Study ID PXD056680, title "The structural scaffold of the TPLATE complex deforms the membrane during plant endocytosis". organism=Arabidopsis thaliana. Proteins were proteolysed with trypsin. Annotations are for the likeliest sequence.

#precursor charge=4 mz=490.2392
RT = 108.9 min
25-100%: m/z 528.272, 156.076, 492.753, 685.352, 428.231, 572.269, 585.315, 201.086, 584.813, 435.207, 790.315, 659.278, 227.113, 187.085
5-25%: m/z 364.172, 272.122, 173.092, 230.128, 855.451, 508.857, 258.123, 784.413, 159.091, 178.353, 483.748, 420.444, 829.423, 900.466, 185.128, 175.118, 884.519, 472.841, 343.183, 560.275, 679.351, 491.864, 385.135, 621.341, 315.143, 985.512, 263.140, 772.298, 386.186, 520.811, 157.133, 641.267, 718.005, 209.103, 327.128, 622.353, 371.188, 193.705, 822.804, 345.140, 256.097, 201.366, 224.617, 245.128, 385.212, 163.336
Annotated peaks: 156.076 is y1+ | 227.113 is y2+ | 364.172 is y3+ | 435.207 is y4+ | 572.269 is y5+ | 685.352 is y6+ | 343.183 is y6++ | 784.413 is y7+ | 855.451 is y8+ | 428.231 is y8++ | 492.753 is y9++ | 528.272 is y10++ | 584.813 is y11++ | 258.123 is b2+ | 386.186 is b3+ | 659.278 is b6+ | 790.315 is b7+ | 209.103 is y2-H2O+ | 483.748 is y9-H2O++ | 641.267 is b6-H2O+ | 772.298 is b7-H2O+ | 230.128 is a2+ | 157.133 is internal LA-CO | 173.092 is internal AE-CO | 185.128 is internal LA | 201.086 is internal AE | 272.122 is internal AEA | 315.143 is internal WQ | 327.128 is internal QDT-H2O | 345.140 is internal QDT | 159.091 is immonium W | 585.315 is y11++ isotope
Candidate peptides:
#1 AWQDTGMLAEAVLHAHAH 99%
Monoisotopic mass: 1956.9265 Da; Share of listed intensity explained: 72%; Cleavages seen: 14 of 17; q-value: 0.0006; Precursor neutral mass: 1956.928 Da; Termini: one end was not made by the enzyme; Residues the ladder does not order: A1-W2, D4-G6